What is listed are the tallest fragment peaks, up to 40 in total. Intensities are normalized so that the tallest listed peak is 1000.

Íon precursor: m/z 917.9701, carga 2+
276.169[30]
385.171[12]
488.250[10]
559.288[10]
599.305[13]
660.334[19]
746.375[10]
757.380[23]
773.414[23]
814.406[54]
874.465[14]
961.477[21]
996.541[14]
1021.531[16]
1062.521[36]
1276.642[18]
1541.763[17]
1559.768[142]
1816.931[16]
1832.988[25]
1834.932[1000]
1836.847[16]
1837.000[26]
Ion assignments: 757.380 = y_7+, 814.406 = y_8+ +G, 961.477 = y_9+ +F, 1062.521 = y_10+ +T, 1276.642 = y_12+ +TL, 1559.768 = y_15+ +PDA, 276.169 = b_2+ +FK, 488.250 = b_4+ +PD, 559.288 = b_5+ +A, 660.334 = b_6+ +T, 773.414 = b_7+ +L, 874.465 = b_8+ +T, 1021.531 = b_9+ +F, 1541.763 = y_15-H2O+, 1834.932 = parent+, 385.171 = PDAT internal, 599.305 = PDATLT internal
Candidate peptides: {"FKPDATLTFGPGEALDR": 0.99}
PTMs: none
Calculated mass: 1833.9261 Da
Explained intensity: 93%
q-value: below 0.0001
Protein: L-lysine 6-oxidase (CCNA_00591, A0A0H3C436)
Species: Caulobacter vibrioides
Precursor neutral mass: 1833.926 Da

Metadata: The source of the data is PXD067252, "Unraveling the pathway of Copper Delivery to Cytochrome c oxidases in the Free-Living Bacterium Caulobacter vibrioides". The sample under study is from Caulobacter vibrioides NA1000. The sample: strain: NA1000; material: whole cells. Cleavage enzyme: trypsin. Instrument | timsTOF Pro.